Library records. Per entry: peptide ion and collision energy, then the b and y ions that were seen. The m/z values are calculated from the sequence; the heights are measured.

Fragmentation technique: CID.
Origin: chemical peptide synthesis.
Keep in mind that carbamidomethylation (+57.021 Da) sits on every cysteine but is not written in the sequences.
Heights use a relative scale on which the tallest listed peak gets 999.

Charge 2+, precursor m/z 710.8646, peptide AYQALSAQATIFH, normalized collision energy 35
235.11 10 b2
303.15 130 y2
363.17 70 b3
416.23 759 y3
434.20 180 b4
517.28 380 y4
529.79 20 y10++
547.29 420 b5
588.31 280 y5
593.81 160 y11++
634.32 260 b6
675.35 10 y12++
716.37 30 y6
787.41 390 y7
833.42 170 b8
874.44 809 y8
904.45 380 b9
987.53 380 y9
1005.50 999 b10
1058.56 220 y10
1118.58 70 b11
1186.62 20 y11
1265.65 70 b12

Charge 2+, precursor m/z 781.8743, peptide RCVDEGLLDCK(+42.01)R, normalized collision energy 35
317.14 30 b2
345.22 30 y2
416.21 30 b3
505.26 849 y3
531.23 859 b4
609.77 20 b10++
620.28 60 y4
623.81 10 y10++
660.28 260 b5
694.82 20 b11++
703.82 10 y11++
717.30 100 b6
733.37 30 y5
830.38 70 b7
846.45 30 y6
903.47 360 y7
943.47 140 b8
1032.51 989 y8
1058.49 999 b9
1147.54 70 y9
1218.52 40 b10
1246.61 60 y10
1388.63 80 b11
1406.64 100 y11

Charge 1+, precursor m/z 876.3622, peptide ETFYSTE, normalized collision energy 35
249.11 26 y2
336.14 115 y3
378.17 295 b3
499.20 704 y4
541.23 999 b4
628.26 781 b5
646.27 666 y5
729.31 692 b6
747.32 51 y6

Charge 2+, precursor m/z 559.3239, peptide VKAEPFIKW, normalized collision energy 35
205.10 182 y1
228.17 272 b2
299.21 68 b3
333.19 272 y2
393.23 23 b7++
410.22 79 y6++
428.25 284 b4
445.74 34 y7++
446.28 91 y3
457.28 170 b8++
509.79 454 y8++
525.30 34 b5
593.34 23 y4
672.37 102 b6
690.40 749 y5
785.46 647 b7
819.44 136 y6
890.48 999 y7
913.55 511 b8

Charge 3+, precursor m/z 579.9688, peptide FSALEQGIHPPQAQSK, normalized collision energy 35
217.12 50 y4++
235.11 80 b2
306.14 40 b3
378.21 30 y7++
419.23 40 b4
433.24 10 y4
446.74 90 y8++
492.25 20 b9++
503.28 30 y9++
531.79 150 y10++
548.27 40 b5
561.30 70 y5
595.82 110 y11++
658.35 20 y6
660.34 509 y12++
676.33 40 b6
716.88 440 y13++
752.88 999 b14++
755.40 70 y7
796.40 310 b15++
846.44 20 b8
892.46 10 y8
983.49 10 b9

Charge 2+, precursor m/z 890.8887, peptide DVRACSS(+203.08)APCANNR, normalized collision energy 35
731.33 80 y6
783.84 30 y12++
802.36 10 y7
833.38 999 y13++
1050.45 10 b8
1410.57 20 y11
1606.66 10 b13

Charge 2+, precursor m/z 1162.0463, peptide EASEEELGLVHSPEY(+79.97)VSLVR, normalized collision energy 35
474.30 120 y4
546.20 10 b5
573.37 90 y5
633.80 10 y10++
641.30 20 b12++
675.25 20 b6
683.33 30 y11++
739.87 30 y12++
768.38 100 y13++
788.33 30 b7
816.40 140 y6
824.93 310 y14++
845.35 40 b8
889.45 60 y15++
925.40 20 b16++
945.44 110 y7
953.97 180 y16++
958.44 90 b9
968.91 20 b17++
1018.49 80 y17++
1025.46 10 b18++
1042.50 679 y8
1057.50 120 b10
1062.01 370 y18++
1074.99 20 b19++
1097.53 70 y19++
1129.53 969 y9
1194.56 230 b11
1266.59 999 y10
1281.60 200 b12
1365.66 420 y11
1478.74 80 y12
1507.69 50 b14
1535.76 380 y13
1648.85 50 y14
1750.72 20 b15
1849.79 40 b16

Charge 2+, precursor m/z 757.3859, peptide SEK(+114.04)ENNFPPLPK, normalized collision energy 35
244.17 210 y2
357.25 30 y3
454.30 100 y4
459.22 110 b3
463.76 10 y8++
482.21 10 b7++
528.28 20 y9++
530.74 60 b8++
551.36 999 y5
579.26 20 b9++
588.26 80 b4
635.81 30 b10++
649.35 549 y10++
684.33 60 b11++
698.42 160 y6
702.31 50 b5
713.87 80 y11++
812.47 90 y7
816.35 40 b6
926.51 150 y8
963.42 390 b7
1055.55 240 y9
1060.47 40 b8
1157.52 10 b9
1270.61 619 b10
1297.69 10 y10
1367.66 20 b11

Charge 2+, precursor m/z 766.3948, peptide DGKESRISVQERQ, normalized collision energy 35
303.18 20 y2
551.80 160 y9++
616.32 20 y10++
659.35 10 y5
673.33 20 b6
680.37 10 y11++
693.36 80 b12++
708.88 999 y12++
746.38 30 y6
859.46 30 y7
972.51 10 b9
1100.57 10 b10
1229.61 40 b11